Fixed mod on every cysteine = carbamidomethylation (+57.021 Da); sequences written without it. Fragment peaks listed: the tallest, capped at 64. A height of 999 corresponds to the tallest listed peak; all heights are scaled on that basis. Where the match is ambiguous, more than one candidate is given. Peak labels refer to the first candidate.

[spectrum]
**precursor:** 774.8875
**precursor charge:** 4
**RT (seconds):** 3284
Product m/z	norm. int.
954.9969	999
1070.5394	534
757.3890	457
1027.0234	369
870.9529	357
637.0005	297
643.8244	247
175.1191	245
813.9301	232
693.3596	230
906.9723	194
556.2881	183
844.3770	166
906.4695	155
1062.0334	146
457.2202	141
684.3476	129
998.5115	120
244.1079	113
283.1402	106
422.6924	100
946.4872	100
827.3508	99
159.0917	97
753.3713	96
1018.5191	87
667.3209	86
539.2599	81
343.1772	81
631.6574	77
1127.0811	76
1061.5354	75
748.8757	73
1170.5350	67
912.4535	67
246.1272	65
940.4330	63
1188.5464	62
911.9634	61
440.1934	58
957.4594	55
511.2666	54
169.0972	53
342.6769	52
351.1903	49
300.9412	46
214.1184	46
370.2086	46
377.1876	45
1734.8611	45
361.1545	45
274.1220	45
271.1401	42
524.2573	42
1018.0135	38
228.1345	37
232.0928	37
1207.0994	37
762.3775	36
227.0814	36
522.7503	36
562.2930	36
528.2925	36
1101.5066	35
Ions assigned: [(175.12, "y(1) +R"), (524.26, "y(4) +PHD"), (271.14, "y(6)^3 +MR"), (562.29, "y(9)^2 +QAI"), (643.82, "y(10)^2 +Y"), (693.36, "y(11)^2 +V"), (757.39, "y(12)^2 +Q"), (813.93, "y(13)^2 +L"), (870.95, "y(14)^2 +N"), (906.47, "y(15)^2 +A"), (955.00, "y(16)^2 +P"), (637.00, "y(16)^3"), (998.51, "y(17)^2 +S"), (1027.02, "y(18)^2 +G"), (1070.54, "y(19)^2 +S"), (1127.08, "y(20)^2 +L"), (1207.10, "y(21)^2 +C"), (244.11, "b(2) +WG"), (343.18, "b(3) +V"), (457.22, "b(4) +N"), (556.29, "b(5) +V"), (684.35, "b(6) +Q"), (844.38, "b(7) +C"), (957.46, "b(8) +L"), (1101.51, "b(10) +SG"), (1188.55, "b(11) +S"), (748.88, "y(12)-NH3^2"), (946.49, "y(16)-NH3^2"), (1018.01, "y(18)-H2O^2"), (1018.52, "y(18)-NH3^2"), (1061.54, "y(19)-H2O^2"), (1062.03, "y(19)-NH3^2"), (440.19, "b(4)-NH3"), (539.26, "b(5)-NH3"), (667.32, "b(6)-NH3"), (827.35, "b(7)-NH3"), (940.43, "b(8)-NH3"), (1170.54, "b(11)-H2O"), (528.29, "a(5)"), (169.10, "PA internal"), (214.12, "VN internal"), (228.13, "VQ internal"), (232.09, "SGS internal"), (246.13, "CL-CO internal"), (274.12, "CL internal"), (283.14, "PAN internal"), (361.15, "CLS internal"), (370.21, "GVNV internal"), (159.09, "immonium W"), (906.97, "y(15)^2 13C")]
Call: WGVNVQCLSGSPANLQVYQAIMRPHDR, probability 99%
Modified residues: only the fixed ones | Theoretical neutral mass: 3095.5182 Da | Precursor mass error: +0.9 ppm | Backbone bonds with an ion: 20 of 26 | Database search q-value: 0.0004 | Neutral mass: 3095.521 Da

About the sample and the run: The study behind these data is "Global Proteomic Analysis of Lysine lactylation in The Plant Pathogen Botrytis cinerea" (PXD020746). Proteome-wide survey of lysine lactylation in the necrotrophic plant pathogen Botrytis cinerea. Mycelial proteins from a pooled set of cultures were digested, lactylated peptides were enriched with a pan anti-lactyllysine antibody and identified by LC-MS/MS; there is no comparison between conditions. Sample conditions: organism: Botrytis cinerea; strain: B05.10; material: mycelium; genotype: wild type; medium: YEPD; extract: anti-lactyllysine enriched tryptic peptides. Proteins were cut into peptides with trypsin. Peptides were fragmented with HCD and the spectra were recorded on Q Exactive HF.